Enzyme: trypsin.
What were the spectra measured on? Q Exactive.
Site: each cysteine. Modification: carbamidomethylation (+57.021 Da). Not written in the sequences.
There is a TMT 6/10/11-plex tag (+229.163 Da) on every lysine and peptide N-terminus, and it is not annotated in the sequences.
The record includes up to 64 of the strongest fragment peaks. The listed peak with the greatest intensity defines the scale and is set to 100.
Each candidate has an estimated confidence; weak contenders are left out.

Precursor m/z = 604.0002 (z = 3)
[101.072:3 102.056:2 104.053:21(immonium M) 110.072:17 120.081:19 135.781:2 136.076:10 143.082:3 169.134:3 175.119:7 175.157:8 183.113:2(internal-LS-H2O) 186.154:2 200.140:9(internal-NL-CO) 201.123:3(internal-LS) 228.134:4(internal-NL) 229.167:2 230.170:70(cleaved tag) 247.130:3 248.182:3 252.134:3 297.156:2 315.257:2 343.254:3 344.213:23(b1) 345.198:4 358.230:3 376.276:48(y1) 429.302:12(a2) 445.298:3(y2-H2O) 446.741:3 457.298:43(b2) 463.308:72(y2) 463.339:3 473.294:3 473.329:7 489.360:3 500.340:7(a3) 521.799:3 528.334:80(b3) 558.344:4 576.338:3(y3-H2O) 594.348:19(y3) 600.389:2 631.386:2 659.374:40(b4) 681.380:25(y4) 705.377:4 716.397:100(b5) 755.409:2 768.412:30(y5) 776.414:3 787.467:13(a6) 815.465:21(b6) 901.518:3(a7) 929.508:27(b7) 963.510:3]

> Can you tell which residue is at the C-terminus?
Lysine (K).

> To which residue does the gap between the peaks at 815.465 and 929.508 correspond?
The observed gap, 114.043, agrees with the residue mass of asparagine (N), 114.043.

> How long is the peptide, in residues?
Length: 13 residues.

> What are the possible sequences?
NLAMGVNLSSMSK (99%)

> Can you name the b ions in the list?
b1, b2, b3, b4, b5, b6 and b7.

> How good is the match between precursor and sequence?
The theoretical m/z is 604.0038, which gives an error of -5.9 ppm.

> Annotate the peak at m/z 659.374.
You are looking at b4 at m/z 659.374, which corresponds to the first 4 residues (NLAM), charge 1+.